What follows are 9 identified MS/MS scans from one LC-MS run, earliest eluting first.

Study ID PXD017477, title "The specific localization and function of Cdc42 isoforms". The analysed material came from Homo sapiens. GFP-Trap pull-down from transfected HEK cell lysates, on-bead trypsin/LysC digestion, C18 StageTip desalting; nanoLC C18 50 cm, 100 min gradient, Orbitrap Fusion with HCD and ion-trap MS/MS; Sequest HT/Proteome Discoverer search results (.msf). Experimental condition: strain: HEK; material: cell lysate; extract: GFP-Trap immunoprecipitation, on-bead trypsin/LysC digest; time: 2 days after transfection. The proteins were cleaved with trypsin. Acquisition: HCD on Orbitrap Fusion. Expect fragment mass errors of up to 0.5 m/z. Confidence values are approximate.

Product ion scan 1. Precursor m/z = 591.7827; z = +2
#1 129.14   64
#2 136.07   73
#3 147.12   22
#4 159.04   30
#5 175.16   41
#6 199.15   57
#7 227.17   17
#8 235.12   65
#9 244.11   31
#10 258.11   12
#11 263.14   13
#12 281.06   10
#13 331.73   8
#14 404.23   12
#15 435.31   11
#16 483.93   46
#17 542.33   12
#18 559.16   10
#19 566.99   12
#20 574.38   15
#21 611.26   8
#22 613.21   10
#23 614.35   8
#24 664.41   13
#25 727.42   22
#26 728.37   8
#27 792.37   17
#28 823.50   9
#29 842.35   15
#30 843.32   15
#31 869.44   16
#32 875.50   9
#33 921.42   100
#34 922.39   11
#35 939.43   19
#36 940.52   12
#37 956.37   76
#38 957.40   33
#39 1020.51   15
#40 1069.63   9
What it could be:
#1 IINDNATYCR [fairly confident, 90%]
Observed mass: 1181.551 Da
Identified fragments: 175.16 y1, 542.33 y4, 613.21 y5, 727.42 y6, 842.35 y7, 956.37 y8, 1069.63 y9, 227.17 b2, 939.43 y8-NH3, 199.15 a2, 136.07 immonium Y, 728.37 y6 iso1, 940.52 y8-NH3 iso1, 957.40 y8 iso1

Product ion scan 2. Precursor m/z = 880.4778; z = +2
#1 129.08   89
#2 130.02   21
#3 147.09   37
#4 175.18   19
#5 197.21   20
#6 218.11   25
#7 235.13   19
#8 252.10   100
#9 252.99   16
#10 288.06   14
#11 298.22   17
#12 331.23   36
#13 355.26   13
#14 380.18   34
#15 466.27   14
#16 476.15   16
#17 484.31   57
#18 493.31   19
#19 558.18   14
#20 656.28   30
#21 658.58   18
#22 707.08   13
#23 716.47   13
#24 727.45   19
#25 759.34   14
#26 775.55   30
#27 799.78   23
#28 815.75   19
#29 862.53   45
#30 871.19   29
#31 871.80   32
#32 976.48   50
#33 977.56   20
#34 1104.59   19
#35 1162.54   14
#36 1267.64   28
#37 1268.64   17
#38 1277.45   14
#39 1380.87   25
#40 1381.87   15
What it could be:
#1 NHQLYKPYTNGIIAK [confident, 99%]
Molecular formula: C81H126N22O22
Bond coverage: 9 of 14
Observed mass: 1758.941 Da
Residues the ladder does not order: N1-H2, P7-Y8, T9-I12
Identified fragments: 147.09 y1, 218.11 y2, 331.23 y3, 716.47 y7, 976.48 y9, 1104.59 y10, 1267.64 y11, 1380.87 y12, 252.10 b2, 380.18 b3, 493.31 b4, 656.28 b5, 129.08 y1-H2O, 484.31 y5-NH3, 235.13 b2-NH3, 476.15 b4-NH3, 871.80 prec-H2O++, 977.56 y9 iso1, 1268.64 y11 iso1, 1381.87 y12 iso1

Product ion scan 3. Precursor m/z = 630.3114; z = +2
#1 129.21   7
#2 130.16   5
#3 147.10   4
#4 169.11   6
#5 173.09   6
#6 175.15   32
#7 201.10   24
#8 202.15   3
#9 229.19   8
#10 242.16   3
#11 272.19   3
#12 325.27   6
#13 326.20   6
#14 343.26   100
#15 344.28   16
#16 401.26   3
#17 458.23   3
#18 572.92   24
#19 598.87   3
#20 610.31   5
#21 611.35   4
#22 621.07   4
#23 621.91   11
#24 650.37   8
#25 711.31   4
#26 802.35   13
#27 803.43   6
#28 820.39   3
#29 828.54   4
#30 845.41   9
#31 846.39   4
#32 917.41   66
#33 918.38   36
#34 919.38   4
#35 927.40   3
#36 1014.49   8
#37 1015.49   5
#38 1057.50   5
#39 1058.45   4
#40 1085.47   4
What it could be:
#1 DISCLNRDPAR [fairly confident, 90%]
Observed mass: 1258.608 Da
Identified fragments: 175.15 y1, 343.26 y3, 458.23 y4, 572.92 y10++, 802.35 b7, 917.41 b8, 1014.49 b9, 1085.47 b10, 325.27 y3-H2O, 326.20 y3-NH3, 711.31 y6-NH3, 927.40 y8-NH3, 401.26 b4-H2O, 201.10 a2, 1057.50 a10, 803.43 b7 iso1, 918.38 b8 iso1, 1015.49 b9 iso1

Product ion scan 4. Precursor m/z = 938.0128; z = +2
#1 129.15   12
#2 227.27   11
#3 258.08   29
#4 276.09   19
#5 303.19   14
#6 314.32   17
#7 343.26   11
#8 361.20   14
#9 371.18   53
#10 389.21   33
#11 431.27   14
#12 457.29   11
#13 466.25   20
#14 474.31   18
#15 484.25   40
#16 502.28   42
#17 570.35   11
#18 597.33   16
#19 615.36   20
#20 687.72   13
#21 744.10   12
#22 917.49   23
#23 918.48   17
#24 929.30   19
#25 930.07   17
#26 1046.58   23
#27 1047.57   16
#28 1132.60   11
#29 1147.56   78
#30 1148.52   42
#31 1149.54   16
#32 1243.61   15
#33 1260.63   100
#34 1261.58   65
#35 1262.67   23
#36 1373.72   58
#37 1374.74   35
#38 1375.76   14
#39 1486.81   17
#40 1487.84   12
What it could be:
#1 TSSLLILTENENEKRK [confident, 99%]
Molecular formula: C79H139N23O29
Bond coverage: 9 of 15
Observed mass: 1874.011 Da
Residues the ladder does not order: T1-S3, N10-E13, R15-K16
Identified fragments: 303.19 y2, 431.27 y3, 917.49 y7, 1046.58 y8, 1147.56 y9, 1260.63 y10, 1373.72 y11, 1486.81 y12, 744.10 y12++, 276.09 b3, 389.21 b4, 502.28 b5, 615.36 b6, 129.15 y1-H2O, 1243.61 y10-NH3, 258.08 b3-H2O, 371.18 b4-H2O, 484.25 b5-H2O, 597.33 b6-H2O, 361.20 a4, 474.31 a5, 929.30 prec-H2O++, 918.48 y7 iso1, 1047.57 y8 iso1, 1148.52 y9 iso1, 1261.58 y10 iso1, 1374.74 y11 iso1, 1487.84 y12 iso1

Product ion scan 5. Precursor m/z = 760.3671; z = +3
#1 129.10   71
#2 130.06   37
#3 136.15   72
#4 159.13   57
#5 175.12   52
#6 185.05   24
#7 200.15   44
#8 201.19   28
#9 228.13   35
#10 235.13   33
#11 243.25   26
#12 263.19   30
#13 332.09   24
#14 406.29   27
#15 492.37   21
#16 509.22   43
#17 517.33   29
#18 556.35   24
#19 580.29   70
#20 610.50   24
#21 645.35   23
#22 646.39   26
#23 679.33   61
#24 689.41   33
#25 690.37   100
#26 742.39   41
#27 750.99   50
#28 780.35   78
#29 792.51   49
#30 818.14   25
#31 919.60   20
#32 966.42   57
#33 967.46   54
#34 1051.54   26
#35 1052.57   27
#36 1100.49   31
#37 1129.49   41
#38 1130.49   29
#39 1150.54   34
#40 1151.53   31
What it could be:
#1 ILHQTQDSQVYWTVACGSSR [fairly confident, 90%]
Observed mass: 2278.079 Da
Identified fragments: 175.12 y1, 406.29 y4, 509.22 y5, 580.29 y6, 679.33 y7, 780.35 y8, 966.42 y9, 1129.49 y10, 492.37 b4, 1051.54 b9, 1150.54 b10, 332.09 y3-NH3, 556.35 y10-H2O++, 517.33 b9-H2O++, 136.15 immonium Y, 159.13 immonium W, 1130.49 y10 iso1, 1151.53 b10 iso1

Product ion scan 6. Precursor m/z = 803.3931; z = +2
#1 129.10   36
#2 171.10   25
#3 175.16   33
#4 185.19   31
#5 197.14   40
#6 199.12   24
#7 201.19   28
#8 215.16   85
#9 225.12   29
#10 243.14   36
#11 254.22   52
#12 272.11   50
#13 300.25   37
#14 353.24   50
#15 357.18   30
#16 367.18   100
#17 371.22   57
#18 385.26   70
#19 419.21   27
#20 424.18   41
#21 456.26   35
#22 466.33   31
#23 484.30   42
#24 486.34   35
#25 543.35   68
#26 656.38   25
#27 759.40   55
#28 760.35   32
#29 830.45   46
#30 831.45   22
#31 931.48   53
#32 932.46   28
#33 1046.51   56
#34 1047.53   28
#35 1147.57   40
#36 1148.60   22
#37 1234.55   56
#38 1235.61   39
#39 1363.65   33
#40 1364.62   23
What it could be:
#1 EIESTDTACIGPTLR [fairly confident, 90%]
Observed mass: 1604.772 Da
Identified fragments: 175.16 y1, 486.34 y4, 543.35 y5, 656.38 y6, 759.40 y7, 830.45 y8, 931.48 y9, 466.33 y9++, 1046.51 y10, 1147.57 y11, 1234.55 y12, 1363.65 y13, 243.14 b2, 225.12 b2-H2O, 215.16 a2, 371.22 y3-H2O or y7-H2O++, 760.35 y7 iso1, 831.45 y8 iso1, 932.46 y9 iso1, 1047.53 y10 iso1, 1148.60 y11 iso1, 1235.61 y12 iso1, 1364.62 y13 iso1

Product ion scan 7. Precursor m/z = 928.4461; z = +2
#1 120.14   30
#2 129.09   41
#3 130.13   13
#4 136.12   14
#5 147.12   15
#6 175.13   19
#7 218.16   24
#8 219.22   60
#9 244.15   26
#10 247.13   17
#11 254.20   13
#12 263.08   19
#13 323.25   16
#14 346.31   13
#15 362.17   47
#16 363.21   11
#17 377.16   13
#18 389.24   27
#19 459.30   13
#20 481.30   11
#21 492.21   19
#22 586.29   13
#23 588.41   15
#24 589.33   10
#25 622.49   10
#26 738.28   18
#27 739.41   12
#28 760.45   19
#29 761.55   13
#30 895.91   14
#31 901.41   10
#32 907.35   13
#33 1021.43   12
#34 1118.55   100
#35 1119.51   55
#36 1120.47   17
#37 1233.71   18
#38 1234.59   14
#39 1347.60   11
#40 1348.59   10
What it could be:
#1 FVDFNDPNFGDELKAK [confident, 99%]
Molecular formula: C85H122N20O27
Bond coverage: 13 of 15
Observed mass: 1854.878 Da
Residues the ladder does not order: F1-V2, G10-D11
Identified fragments: 147.12 y1, 218.16 y2, 346.31 y3, 459.30 y4, 588.41 y5, 760.45 y7, 907.35 y8, 1021.43 y9, 1118.55 y10, 1233.71 y11, 1347.60 y12, 247.13 b2, 362.17 b3, 738.28 b6, 129.09 y1-H2O, 492.21 b4-NH3, 219.22 a2, 481.30 a4, 363.21 b3 iso1, 1119.51 y10 iso1, 1234.59 y11 iso1, 1348.59 y12 iso1

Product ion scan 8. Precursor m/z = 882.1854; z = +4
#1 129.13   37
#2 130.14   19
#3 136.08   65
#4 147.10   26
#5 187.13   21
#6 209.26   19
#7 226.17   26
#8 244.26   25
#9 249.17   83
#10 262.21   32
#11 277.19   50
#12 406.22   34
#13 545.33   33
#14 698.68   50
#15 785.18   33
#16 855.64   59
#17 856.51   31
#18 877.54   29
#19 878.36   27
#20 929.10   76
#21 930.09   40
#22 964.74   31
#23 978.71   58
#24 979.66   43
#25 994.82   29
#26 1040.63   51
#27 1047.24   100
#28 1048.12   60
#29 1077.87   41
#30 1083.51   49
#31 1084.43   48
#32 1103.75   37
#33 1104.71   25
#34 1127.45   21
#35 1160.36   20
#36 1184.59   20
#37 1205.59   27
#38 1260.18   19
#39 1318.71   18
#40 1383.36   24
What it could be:
#1 LYELNKDSELLIHVFPCVPERPGMPCPGEDK [fairly confident, 90%]
Observed mass: 3524.712 Da
Identified fragments: 147.10 y1, 262.21 y2, 545.33 y5, 1383.36 y25++, 277.19 b2, 406.22 b3, 1205.59 b10, 1318.71 b11, 785.18 b13++, 994.82 b26+++, 1127.45 b30+++, 129.13 y1-H2O, 244.26 y2-H2O, 249.17 a2, 136.08 immonium Y

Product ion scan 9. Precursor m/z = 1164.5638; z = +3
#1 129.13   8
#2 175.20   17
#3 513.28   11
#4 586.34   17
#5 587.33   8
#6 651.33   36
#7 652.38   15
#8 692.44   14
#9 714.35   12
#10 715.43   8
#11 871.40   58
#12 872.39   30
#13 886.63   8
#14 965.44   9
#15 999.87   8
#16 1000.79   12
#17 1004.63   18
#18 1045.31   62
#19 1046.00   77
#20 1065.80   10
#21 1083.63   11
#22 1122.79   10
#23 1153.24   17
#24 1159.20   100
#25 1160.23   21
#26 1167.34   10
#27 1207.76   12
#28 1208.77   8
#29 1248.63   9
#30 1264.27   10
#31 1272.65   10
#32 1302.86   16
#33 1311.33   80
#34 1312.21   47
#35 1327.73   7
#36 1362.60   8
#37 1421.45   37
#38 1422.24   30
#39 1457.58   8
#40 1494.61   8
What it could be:
#1 GGEDLRQDQRVEQLFQVMNGILAQDSACSQR [fairly confident, 90%]
Observed mass: 3490.670 Da
Identified fragments: 175.20 y1, 651.33 y6, 965.44 y9, 1248.63 y12, 1362.60 y13, 1311.33 y23++, 1045.31 y27+++, 1083.63 y28+++, 871.40 b8, 692.44 b12++, 886.63 b15++, 999.87 b17++, 1065.80 b18++, 1122.79 b19++, 1207.76 b21++, 1264.27 b22++, 1421.45 b25++, 1494.61 b13-NH3, 652.38 y6 iso1, 872.39 b8 iso1